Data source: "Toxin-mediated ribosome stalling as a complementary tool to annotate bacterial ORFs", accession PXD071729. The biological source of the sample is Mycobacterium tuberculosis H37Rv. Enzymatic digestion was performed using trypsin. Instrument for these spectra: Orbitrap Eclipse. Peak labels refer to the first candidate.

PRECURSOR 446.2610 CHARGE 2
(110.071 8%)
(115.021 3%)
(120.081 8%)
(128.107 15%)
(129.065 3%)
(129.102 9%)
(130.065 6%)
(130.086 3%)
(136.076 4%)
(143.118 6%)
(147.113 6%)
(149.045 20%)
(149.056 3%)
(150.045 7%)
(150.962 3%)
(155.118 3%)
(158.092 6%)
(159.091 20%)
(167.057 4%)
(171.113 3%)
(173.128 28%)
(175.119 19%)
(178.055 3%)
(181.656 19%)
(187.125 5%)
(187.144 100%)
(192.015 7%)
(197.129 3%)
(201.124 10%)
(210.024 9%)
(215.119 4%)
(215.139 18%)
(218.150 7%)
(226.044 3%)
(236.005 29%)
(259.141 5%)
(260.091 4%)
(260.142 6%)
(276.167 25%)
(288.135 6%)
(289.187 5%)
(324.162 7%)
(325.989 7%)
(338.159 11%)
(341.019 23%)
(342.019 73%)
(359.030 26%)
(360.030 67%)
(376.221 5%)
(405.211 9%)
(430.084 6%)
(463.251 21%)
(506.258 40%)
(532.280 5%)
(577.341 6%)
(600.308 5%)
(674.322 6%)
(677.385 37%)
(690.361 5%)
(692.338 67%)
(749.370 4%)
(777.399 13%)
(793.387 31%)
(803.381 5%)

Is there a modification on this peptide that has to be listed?
Nope.

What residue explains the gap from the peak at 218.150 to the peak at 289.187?
The gap amounts to 71.037; the matching residue is alanine (A) at residue mass 71.037.

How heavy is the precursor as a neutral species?
The calculation (m/z − 1.00728) × 2 returns 890.507 Da.

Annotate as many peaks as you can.
y1-H2O (129.102) | y1-NH3 (130.086) | y1 (147.113) | a2 (187.144) | b2-H2O (197.129) | y2-NH3 (201.124) | b2 (215.139) | y2 (218.150) | y3 (289.187) | y4 (376.221) | y5 (463.251) | y7 (677.385)

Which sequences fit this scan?
TITISSAAK (confidence 99%)
Probably mixed in: VTWTETR/2 at m/z 446.73, with y1 (175.119) | y2 (276.167) | y3 (405.211) | y4 (506.258) | y5 (692.338) | y6 (793.387)